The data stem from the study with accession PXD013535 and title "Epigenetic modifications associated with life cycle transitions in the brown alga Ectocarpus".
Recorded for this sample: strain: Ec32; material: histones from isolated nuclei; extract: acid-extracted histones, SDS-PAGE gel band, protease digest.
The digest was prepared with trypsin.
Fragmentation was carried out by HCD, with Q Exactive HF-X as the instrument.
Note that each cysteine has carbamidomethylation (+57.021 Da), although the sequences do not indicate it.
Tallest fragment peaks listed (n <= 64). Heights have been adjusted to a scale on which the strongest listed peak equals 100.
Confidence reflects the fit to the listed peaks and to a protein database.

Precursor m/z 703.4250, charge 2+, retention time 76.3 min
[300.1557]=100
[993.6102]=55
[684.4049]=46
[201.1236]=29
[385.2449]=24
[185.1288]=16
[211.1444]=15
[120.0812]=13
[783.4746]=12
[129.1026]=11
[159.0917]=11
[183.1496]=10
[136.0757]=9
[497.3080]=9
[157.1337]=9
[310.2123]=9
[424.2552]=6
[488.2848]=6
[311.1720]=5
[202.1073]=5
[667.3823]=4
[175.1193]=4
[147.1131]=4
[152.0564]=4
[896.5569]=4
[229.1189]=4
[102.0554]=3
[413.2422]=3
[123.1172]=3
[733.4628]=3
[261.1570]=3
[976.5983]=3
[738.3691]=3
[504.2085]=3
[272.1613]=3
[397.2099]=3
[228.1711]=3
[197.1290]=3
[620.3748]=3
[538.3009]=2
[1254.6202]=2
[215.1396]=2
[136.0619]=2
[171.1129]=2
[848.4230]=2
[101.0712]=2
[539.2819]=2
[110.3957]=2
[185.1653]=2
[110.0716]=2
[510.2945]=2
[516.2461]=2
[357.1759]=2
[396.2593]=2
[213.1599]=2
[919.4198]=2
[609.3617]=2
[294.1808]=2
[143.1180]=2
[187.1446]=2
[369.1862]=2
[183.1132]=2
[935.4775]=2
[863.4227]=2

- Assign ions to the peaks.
  y1 +K = 147.1131; y2 +N = 261.1570; y4 +NL = 488.2848; y6 +PV = 684.4049; y7 +V = 783.4746; y8 +I = 896.5569; y9 +P = 993.6102; y9 2+ = 497.3080; b2 +LA = 185.1288; b3 +D = 300.1557; b4 +I = 413.2422; b5 +P = 510.2945; y1-H2O = 129.1026; y6-NH3 = 667.3823; a2 = 157.1337; a3 = 272.1613; a4 = 385.2449; int(IP-CO) = 183.1496; int(IV-CO) = 185.1653; int(VP) = 197.1290; int(DI-CO) = 201.1236; int(IP) = 211.1444; int(IV) = 213.1599; int(DI) = 229.1189; int(PIV) = 310.2123; int(PVN) = 311.1720; int(ADIP) = 397.2099; int(PVNL) = 424.2552; int(PVNLN) = 538.3009; int(PIVPVN) = 620.3748

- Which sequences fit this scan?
  LADIPIVPVNLNK
Est. probability: 0.99

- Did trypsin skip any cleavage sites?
  Missed cleavages: none.

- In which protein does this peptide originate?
  Similar to DEK oncogene (DNA binding) (Esi_0042_0039, D7G0W0), residues 10 to 22.

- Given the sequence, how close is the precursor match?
  Since the calculated m/z is 703.4243, the error works out to +1.0 ppm.

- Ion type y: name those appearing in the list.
  y1, y2, y4, y6, y7, y8 and y9.